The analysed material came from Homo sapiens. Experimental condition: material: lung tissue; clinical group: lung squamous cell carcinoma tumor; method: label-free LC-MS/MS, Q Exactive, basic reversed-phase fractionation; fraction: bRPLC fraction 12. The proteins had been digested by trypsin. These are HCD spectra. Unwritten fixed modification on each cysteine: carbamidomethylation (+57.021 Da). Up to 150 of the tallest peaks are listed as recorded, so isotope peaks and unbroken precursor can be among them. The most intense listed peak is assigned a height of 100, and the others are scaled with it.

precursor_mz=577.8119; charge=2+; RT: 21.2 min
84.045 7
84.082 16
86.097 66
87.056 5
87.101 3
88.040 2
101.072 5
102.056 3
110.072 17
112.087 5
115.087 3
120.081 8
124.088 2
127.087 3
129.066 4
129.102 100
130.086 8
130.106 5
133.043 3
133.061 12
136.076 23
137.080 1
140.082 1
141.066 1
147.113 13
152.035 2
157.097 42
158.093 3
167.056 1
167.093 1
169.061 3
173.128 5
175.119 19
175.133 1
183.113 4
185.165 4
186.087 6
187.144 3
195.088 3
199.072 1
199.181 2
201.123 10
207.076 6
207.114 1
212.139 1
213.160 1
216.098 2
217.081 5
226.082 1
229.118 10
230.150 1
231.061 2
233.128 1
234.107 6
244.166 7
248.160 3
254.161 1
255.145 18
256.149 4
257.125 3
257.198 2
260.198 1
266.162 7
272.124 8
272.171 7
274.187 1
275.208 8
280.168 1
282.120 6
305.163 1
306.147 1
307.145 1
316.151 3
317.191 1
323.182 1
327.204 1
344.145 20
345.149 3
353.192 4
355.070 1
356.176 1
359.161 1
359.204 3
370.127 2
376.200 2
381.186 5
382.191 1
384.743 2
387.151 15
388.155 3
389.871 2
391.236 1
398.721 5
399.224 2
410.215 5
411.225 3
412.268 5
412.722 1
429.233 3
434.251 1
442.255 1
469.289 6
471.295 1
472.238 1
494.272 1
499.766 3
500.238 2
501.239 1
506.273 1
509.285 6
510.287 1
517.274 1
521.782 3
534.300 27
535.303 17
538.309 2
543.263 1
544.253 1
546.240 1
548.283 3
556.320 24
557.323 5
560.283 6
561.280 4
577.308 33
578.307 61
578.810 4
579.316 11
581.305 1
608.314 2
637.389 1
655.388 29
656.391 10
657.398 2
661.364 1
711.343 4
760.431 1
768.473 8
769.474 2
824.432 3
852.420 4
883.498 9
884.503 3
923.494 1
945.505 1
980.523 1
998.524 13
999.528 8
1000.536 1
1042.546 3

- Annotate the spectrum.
  84.08 (imm K-NH3), 86.10 (imm L/I), 87.10 (imm L/I+i), 88.04 (imm D), 110.07 (imm H), 129.10 (a1), 130.09 (y1-NH3), 130.11 (a1+i), 147.11 (y1), 157.10 (b1), 167.09 (int(GH-CO)), 185.17 (int(IV-CO)), 195.09 (int(GH)), 201.12 (int(DI-CO)), 213.16 (int(IV)), 229.12 (int(DI)), 231.06 (int(DD)), 257.20 (y2-H2O), 266.16 (int(HK)), 272.12 (b2), 275.21 (y2), 282.12 (int(SGH)), 323.18 (int(GHK)), 344.15 (int(DDI)), 345.15 (int(DDI)+i), 359.16 (a3), 381.19 (int(VSGH)), 382.19 (int(VSGH)+i), 384.74 (y7^2), 387.15 (b3), 388.16 (b3+i), 410.22 (int(SGHK)), 412.27 (y3), 442.26 (y8^2), 469.29 (y4), 472.24 (a4), 499.77 (y9^2), 500.24 (b4), 501.24 (b4+i), 538.31 (y5-H2O), 556.32 (y5), 557.32 (y5+i), 655.39 (y6), 656.39 (y6+i), 657.40 (y6+2i), 768.47 (y7), 769.47 (y7+i), 883.50 (y8), 884.50 (y8+i), 980.52 (y9-H2O), 998.52 (y9), 999.53 (y9+i), 1000.54 (y9+2i)

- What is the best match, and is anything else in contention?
    (+43.01)-IDDIVSGHKK: 99%

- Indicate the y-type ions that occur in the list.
  y1, y2, y3, y4, y5, y6, y7, y8 and y9.